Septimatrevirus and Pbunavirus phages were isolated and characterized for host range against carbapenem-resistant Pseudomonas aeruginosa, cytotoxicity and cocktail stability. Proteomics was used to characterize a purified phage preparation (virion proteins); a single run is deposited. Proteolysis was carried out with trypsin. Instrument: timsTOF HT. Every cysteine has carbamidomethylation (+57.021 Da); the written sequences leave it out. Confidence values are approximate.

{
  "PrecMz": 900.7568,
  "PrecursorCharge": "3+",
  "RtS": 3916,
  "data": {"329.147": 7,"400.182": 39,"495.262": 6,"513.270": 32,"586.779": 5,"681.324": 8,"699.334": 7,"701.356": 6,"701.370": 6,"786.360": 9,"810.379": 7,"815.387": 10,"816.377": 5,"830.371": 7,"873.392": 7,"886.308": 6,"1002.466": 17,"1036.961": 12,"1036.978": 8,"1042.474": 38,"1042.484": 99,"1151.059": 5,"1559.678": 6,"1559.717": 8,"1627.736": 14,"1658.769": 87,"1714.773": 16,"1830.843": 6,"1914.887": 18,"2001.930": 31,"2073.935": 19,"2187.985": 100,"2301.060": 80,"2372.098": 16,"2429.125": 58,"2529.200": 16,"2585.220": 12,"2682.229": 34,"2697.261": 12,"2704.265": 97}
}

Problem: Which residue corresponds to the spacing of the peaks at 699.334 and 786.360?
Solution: The observed gap, 87.026, agrees with the residue mass of serine (S), 87.032.

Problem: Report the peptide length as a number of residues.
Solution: 26 residues long.

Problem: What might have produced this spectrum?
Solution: {"N[Deamidated]GVGALDASSLSYDHAVPEDPNSVER": 0.95}

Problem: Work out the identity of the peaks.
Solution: 329.147: b(4), 400.182: b(5), 495.262: b(6)-H2O, 513.270: b(6), 681.324: b(8)-H2O, 699.334: b(8), 701.356: y(6), 786.360: b(9), 810.379: y(23)(3+), 816.377: y(7), 873.392: b(10), 1036.978: y(19)(2+), 1042.484: y(9), 1559.678: b(16), 1627.736: y(14), 1658.769: b(17), 1714.773: y(15), 1914.887: y(17), 2001.930: y(18), 2187.985: y(20), 2301.060: y(21), 2372.098: y(22), 2429.125: y(23), 2585.220: y(25)